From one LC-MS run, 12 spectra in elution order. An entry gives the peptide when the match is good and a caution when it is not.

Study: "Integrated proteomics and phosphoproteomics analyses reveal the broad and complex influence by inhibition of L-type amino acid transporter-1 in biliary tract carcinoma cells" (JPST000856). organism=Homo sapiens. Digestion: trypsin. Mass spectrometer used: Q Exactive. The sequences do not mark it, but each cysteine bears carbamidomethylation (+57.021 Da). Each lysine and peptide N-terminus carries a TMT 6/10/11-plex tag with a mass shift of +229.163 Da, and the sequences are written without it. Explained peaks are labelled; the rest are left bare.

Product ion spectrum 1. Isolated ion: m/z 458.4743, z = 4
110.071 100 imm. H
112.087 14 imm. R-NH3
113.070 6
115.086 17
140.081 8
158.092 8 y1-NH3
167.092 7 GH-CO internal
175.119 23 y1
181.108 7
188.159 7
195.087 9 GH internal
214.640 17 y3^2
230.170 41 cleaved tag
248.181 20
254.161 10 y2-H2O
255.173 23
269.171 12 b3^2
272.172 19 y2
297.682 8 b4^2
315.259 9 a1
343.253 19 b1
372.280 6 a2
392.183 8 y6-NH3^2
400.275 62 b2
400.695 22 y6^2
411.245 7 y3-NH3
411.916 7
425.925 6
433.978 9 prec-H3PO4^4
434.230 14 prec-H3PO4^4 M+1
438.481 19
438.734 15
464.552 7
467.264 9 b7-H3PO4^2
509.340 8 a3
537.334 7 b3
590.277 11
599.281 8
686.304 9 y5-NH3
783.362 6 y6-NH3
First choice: LGHGNRS(ph)PCDRPR
Confidence in the match: 0.99
Species: Homo sapiens

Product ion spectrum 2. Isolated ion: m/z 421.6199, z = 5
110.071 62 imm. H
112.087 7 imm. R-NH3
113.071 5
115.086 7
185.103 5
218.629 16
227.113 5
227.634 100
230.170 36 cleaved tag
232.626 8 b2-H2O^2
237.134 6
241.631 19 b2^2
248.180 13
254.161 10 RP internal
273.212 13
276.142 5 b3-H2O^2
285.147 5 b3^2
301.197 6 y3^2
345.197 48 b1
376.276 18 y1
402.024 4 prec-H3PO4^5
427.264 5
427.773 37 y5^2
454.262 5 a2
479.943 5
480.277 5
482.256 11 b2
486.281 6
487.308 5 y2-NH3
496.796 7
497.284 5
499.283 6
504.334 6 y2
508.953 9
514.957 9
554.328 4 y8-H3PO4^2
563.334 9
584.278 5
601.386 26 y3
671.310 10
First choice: DHSSSRPSS(ph)PRPQK
Confidence in the match: 0.70
Could also be: DHS(ph)SSRPSSPRPQK (0.10); DHSS(ph)SRPSSPRPQK (0.10); DHSSS(ph)RPSSPRPQK (0.05)
Species: Homo sapiens

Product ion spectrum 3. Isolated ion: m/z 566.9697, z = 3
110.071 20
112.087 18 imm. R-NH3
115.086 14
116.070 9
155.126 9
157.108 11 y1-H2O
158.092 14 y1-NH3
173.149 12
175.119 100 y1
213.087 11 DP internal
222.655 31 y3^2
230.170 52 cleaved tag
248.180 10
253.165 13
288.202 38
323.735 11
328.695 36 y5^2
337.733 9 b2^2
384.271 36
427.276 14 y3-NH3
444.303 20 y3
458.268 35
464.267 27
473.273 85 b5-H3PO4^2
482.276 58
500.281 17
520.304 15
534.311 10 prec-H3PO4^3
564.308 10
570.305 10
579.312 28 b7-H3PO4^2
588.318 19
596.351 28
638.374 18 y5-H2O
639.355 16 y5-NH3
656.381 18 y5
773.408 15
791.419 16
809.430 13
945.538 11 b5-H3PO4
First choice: SKS(ph)SDPDLRR
Confidence in the match: 0.45
Could also be: SKSS(ph)DPDLRR (0.35); S(ph)KSSDPDLRR (0.10)
Species: Homo sapiens

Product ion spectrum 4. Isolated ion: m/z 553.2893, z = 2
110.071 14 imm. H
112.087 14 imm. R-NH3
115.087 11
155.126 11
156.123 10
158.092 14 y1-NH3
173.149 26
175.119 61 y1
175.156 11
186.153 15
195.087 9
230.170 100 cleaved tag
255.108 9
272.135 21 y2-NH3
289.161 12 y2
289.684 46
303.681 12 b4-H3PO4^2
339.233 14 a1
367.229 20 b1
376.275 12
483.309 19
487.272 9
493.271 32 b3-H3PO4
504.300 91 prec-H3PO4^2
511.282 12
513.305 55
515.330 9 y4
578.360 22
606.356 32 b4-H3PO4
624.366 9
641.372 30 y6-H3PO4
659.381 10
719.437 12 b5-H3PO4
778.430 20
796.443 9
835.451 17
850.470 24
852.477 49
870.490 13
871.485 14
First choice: HGS(ph)ILNR
Confidence in the match: 0.99
Species: Homo sapiens

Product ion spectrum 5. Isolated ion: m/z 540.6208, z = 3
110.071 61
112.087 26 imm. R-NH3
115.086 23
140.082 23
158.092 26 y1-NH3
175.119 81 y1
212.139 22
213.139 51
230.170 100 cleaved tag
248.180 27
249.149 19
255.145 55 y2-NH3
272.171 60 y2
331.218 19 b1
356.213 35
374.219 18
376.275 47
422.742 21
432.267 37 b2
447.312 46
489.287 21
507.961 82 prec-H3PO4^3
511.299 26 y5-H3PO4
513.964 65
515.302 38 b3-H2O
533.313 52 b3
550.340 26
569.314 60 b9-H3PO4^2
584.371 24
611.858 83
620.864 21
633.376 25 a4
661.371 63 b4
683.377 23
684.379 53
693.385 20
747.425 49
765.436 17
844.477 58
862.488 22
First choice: TTTQPPRGS(ph)IPR
Confidence in the match: 0.98
Species: Homo sapiens

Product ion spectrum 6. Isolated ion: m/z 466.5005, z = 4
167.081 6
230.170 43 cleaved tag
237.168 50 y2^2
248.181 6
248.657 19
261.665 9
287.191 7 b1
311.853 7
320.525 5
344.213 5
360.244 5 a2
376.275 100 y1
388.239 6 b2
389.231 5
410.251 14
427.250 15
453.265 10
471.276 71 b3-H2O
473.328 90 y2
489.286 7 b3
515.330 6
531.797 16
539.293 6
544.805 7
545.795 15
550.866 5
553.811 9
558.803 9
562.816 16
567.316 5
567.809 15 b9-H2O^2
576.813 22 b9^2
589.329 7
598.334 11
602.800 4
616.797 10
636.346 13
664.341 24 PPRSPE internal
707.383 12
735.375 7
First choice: GTTPPRSPEAS(ph)PK
Confidence in the match: 0.60
Could also be: GTTPPRS(ph)PEASPK (0.30); GTT(ph)PPRSPEASPK (0.05)
Species: Homo sapiens

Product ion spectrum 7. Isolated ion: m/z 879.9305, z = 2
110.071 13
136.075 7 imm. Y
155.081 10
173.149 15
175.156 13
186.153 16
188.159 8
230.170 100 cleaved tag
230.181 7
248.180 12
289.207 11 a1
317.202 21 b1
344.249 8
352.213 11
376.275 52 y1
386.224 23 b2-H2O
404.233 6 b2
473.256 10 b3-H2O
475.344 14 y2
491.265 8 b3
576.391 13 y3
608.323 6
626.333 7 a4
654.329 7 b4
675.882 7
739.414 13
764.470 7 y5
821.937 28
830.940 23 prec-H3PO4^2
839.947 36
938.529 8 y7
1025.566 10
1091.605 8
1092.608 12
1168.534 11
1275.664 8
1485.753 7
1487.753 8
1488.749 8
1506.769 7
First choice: SSSYS(ph)SSSTTVK
Confidence in the match: 0.70
Could also be: SSSY(ph)SSSSTTVK (0.20)
Species: Homo sapiens

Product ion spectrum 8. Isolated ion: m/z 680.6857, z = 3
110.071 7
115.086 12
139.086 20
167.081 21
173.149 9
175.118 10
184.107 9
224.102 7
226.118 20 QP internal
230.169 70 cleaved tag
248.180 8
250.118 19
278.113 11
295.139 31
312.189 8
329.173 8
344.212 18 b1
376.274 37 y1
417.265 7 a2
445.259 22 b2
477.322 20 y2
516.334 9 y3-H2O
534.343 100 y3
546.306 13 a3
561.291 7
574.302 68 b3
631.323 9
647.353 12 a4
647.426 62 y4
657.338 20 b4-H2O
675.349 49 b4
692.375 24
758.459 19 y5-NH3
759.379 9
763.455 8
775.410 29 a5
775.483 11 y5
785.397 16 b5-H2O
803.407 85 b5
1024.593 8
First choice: NTETQPTS(ph)PQLGTK
Confidence in the match: 0.80
Could also be: NTETQPT(ph)SPQLGTK (0.20)
Species: Homo sapiens

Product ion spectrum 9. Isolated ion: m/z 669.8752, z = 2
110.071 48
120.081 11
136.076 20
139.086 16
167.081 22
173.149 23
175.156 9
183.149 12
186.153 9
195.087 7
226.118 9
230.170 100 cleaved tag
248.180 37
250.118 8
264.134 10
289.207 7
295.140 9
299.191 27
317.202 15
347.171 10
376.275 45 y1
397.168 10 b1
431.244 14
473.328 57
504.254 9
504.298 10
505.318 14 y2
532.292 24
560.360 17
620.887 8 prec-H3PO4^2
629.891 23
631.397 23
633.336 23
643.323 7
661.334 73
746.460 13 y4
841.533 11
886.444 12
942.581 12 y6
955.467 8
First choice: S(ph)PVLQEK
Confidence in the match: 0.90
Species: Homo sapiens

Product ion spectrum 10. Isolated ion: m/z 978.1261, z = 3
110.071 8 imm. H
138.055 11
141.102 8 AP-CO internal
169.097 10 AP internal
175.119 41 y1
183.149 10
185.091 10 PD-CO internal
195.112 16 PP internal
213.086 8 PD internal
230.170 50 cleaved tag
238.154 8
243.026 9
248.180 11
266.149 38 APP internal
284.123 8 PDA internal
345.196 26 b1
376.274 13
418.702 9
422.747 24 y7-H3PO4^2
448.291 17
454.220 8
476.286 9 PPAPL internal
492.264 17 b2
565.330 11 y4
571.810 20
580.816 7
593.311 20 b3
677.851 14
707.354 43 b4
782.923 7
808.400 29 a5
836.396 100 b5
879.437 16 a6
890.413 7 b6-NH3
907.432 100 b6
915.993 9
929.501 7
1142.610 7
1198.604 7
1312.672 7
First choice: DFTNEAPPAPLPDASAS(ph)PLS(ph)PHRR
Confidence in the match: 0.75
Could also be: DFTNEAPPAPLPDAS(ph)ASPLS(ph)PHRR (0.15)
Species: Homo sapiens

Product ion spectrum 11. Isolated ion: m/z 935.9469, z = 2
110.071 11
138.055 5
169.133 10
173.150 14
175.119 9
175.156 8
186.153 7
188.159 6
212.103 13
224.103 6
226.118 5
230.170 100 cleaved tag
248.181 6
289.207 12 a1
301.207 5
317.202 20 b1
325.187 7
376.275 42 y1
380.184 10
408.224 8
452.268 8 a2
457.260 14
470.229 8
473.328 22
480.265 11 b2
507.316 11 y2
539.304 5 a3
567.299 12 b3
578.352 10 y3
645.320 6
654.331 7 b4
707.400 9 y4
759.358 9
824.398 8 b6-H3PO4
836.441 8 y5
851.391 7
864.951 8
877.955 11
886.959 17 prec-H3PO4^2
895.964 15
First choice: SYSST(ph)SIEEAMK
Confidence in the match: 0.50
Could also be: SYSSTS(ph)IEEAMK (0.45); SYSS(ph)TSIEEAMK (0.05)
Species: Homo sapiens

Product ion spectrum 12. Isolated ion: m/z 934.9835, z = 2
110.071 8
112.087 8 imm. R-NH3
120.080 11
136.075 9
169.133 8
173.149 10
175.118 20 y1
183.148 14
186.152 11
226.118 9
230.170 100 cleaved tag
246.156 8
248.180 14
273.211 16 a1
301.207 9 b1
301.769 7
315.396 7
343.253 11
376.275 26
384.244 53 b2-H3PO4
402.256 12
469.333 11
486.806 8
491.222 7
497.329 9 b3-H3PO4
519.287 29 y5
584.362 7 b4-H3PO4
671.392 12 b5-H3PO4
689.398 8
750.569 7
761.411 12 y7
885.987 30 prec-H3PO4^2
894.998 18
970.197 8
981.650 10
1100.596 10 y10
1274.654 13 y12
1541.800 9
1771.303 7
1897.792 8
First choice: AT(ph)ISSPLELEGTVSR
Confidence in the match: 0.95
Species: Homo sapiens